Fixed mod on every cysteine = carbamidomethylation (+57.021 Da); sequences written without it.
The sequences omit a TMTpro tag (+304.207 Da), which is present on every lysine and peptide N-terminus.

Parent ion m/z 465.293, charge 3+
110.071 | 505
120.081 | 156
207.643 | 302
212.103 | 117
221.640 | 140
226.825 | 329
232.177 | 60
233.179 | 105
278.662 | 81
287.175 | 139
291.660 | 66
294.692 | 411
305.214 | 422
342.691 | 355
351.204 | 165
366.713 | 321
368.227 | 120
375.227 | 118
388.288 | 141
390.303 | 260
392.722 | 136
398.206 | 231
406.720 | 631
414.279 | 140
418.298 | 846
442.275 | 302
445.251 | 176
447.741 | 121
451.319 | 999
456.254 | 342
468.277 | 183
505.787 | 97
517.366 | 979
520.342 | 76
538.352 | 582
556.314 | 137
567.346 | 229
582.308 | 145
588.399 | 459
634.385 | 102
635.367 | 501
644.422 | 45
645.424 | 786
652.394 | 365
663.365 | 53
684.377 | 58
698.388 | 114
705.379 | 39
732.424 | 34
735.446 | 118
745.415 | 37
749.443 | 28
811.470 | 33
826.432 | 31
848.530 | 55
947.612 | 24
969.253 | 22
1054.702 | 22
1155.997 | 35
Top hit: LVAGPNSK
Confidence in the match: almost certain, 99%
Could also be: -
Explained intensity: 51%
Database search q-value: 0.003
Order not shown by the fragments: none
Peak labels:
- y(1), 451.319
- b(2), 517.366
- b(1), 418.298
- b(4), 645.424
- y(2), 538.352
- y(3)-NH3, 635.367
- b(3), 588.399
- cleaved tag, 305.214
- y(3), 652.394
- y(4)-NH3++, 366.713
- a(1), 390.303
- y(4)++, 375.227
- internal-PN, 212.103
- y(3)-H2O, 634.385
- y(2)-H2O, 520.342
- y(4)-NH3, 732.424
- y(4), 749.443

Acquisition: Proteolysis was carried out with trypsin. MS used: Orbitrap Fusion Lumos.